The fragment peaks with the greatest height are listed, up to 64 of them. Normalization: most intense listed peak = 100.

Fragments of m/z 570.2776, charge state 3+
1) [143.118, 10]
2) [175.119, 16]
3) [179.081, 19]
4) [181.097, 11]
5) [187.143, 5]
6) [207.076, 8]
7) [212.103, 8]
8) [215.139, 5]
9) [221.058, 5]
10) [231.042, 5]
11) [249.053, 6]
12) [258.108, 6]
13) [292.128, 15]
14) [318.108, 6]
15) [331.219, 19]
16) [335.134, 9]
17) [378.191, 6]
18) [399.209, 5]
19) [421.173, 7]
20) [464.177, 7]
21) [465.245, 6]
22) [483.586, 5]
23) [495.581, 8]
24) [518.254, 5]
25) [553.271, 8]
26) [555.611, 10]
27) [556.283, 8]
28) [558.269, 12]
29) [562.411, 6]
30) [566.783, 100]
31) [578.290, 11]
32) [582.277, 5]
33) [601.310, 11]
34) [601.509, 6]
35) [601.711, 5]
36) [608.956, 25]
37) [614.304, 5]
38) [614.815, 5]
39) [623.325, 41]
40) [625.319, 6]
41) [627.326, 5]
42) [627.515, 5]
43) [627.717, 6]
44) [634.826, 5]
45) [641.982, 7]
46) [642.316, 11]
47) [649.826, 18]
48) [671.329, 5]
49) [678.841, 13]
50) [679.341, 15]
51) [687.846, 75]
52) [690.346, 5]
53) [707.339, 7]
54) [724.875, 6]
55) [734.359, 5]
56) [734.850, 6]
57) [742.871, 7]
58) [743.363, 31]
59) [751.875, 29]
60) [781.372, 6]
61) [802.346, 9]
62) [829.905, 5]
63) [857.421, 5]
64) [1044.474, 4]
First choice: (carb)-YQELPNSGPPHDRR [99%]
Molecular formula: C72H109N25O24
Intensity explained: 57%
Bonds covered: 7 of 13
Protein: Interferon-induced, double-stranded RNA-activated protein kinase (EIF2AK2, P19525)
Residues: 27-40
Order taken from the database: N6-D12
Ion assignments:
- y10++, 566.783
- y12++, 687.846
- y11++, 623.325
- y13-NH3++, 743.363
- y13++, 751.875
- y2, 331.219
- a1, 179.081
- y1, 175.119
- y12-H2O++ 13C, 679.341
- y12-H2O++, 678.841
- y10-NH3++, 558.269
- b2, 335.134
- b1, 207.076
- int PN, 212.103
- y13-H2O++, 742.871
- b3, 464.177
- int QE, 258.108
- b2-NH3, 318.108
- y11-NH3++, 614.815
- y9++, 518.254

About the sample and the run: Organism: Homo sapiens. Conditions of this sample: strain: NB4; material: cells; medium: RPMI-1640; method: label-free nanoLC-MS/MS, Q Exactive, Top10 HCD. For digestion, trypsin was used. Fragmented using HCD.